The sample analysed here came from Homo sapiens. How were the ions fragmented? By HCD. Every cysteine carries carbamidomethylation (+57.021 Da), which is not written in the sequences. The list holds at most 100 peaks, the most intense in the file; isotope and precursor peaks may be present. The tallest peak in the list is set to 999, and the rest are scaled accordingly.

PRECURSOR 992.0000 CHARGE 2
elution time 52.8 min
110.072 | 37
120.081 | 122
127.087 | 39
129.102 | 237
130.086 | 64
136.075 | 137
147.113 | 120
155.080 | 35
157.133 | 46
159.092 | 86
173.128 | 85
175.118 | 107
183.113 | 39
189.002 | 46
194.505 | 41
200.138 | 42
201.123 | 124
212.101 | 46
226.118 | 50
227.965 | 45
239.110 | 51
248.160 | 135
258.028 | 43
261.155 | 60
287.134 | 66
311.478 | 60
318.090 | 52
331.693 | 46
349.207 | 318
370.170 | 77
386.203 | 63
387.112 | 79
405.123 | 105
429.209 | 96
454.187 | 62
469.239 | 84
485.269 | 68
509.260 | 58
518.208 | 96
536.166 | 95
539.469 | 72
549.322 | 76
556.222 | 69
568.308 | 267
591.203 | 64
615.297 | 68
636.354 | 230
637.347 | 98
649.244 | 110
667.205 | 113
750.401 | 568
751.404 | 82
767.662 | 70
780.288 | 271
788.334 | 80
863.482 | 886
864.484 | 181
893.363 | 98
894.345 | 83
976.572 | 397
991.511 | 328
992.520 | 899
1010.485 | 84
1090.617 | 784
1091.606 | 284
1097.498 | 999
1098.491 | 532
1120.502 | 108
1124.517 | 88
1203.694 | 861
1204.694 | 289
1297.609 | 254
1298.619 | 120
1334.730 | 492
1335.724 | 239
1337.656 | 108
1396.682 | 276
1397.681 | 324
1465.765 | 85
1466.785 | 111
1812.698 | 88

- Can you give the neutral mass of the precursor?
  The neutral mass is 1981.985 Da, from (m/z − 1.00728) × 2.

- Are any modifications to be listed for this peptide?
  None.

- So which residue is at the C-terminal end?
  K, lysine.

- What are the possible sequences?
  1. ISDSDMMLNIINSSITTK (prob. 90%)

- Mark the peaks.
  863.482 = y8; 1203.694 = y11; 1090.617 = y10; 750.401 = y7; 1334.730 = y12; 976.572 = y9; 349.207 = y3; 1204.694 = y11 M+1; 780.288 = b7; 1335.724 = y12 M+1; 129.102 = y1-H2O; 636.354 = y6; 864.484 = y8 M+1; 248.160 = y2; 201.123 = b2; 147.113 = y1; 649.244 = b6; 1120.502 = b10; 405.123 = int(SDSD); 893.363 = b8; 518.208 = b5; 173.128 = a2; 1465.765 = y13; 751.404 = y7 M+1; 549.322 = y5; 130.086 = y1-NH3; 318.090 = int(DSD); 183.113 = b2-H2O

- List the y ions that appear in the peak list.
  y1, y2, y3, y5, y6, y7, y8, y9, y10, y11, y12 and y13.

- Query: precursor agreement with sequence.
  The theoretical value, m/z 991.9923, yields a relative error of +7.8 ppm.

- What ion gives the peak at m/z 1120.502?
  The ion b10 accounts for m/z 1120.502: the first 10 residues (ISDSDMMLNI), charge 1+.